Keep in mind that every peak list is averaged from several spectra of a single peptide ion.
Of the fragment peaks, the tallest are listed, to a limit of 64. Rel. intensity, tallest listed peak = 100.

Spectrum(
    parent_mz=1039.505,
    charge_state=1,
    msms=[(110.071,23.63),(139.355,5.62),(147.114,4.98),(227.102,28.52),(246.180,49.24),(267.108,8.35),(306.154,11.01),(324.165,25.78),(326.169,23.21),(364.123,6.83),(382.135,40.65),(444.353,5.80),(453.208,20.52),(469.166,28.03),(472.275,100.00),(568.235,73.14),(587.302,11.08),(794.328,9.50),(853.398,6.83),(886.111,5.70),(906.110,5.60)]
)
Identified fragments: y1 +K at 147.114; y2 +V at 246.180; y4 +PE at 472.275; y5 +D at 587.302; y7 +HE at 853.398; b3 +VSH at 324.165; b4 +E at 453.208; b5 +D at 568.235; b7 +PE at 794.328; int. PE at 227.102; int. HE at 267.108; int. PEV at 326.169; int. HED-18 at 364.123; int. HED at 382.135; int. SHED at 469.166; H immonium at 110.071
First choice: VSHEDPEVK (confident, 99%)
Modified residues: none; Molecular formula: C44H70N12O17; Bond coverage: 6 of 8; Order taken from the database: V1-S2, P6-E7

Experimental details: The fragmentation method was HCD.